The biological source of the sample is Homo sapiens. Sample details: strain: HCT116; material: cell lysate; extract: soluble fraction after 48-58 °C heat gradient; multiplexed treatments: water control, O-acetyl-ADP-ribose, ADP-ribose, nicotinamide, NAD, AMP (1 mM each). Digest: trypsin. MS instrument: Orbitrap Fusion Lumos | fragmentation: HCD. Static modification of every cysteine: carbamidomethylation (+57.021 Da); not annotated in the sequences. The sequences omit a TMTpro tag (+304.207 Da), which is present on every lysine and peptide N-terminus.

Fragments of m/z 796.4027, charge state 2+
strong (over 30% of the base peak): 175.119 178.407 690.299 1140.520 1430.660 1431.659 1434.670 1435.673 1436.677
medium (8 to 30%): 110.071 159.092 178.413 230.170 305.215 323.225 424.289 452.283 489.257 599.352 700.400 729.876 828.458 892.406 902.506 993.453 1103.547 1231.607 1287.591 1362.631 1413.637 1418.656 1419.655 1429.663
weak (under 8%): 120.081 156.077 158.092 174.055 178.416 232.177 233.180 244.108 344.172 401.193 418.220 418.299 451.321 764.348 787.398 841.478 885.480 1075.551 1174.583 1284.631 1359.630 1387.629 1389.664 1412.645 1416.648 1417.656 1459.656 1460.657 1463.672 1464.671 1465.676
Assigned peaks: 175.12 [y1 +R], 418.22 [y3 +GW], 489.26 [y4 +A], 764.35 [y6 +GW[Dioxidation]], 892.41 [y7 +Q], 993.45 [y8 +T], 1140.52 [y9 +F], 452.28 [b1 +F], 599.35 [b2 +F], 700.40 [b3 +T], 828.46 [b4 +Q], 885.48 [b5 +G], 1103.55 [b6 +W[Dioxidation]], 1174.58 [b7 +A], 1231.61 [b8 +G], 158.09 [y1-NH3], 344.17 [y2-NH3], 401.19 [y3-NH3], 690.30 [y5-NH3], 424.29 [a1], 1075.55 [a6], 787.40 [precursor-H2O(2+)], 120.08 [immonium F], 159.09 [immonium W], 305.22 [intact tag]
Possible identities:
1. FFTQGW[Dioxidation]AGWR (prob. 90%)
PTMs: dioxidation on W6
Formula: C70[13C]7H103N17[15N]2O18
Bonds covered: 9 of 9
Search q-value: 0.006
Source protein: A-kinase anchor protein 12 (AKAP12, Q02952)
Protein positions: 299-308
Order not fixed by the main ion series: none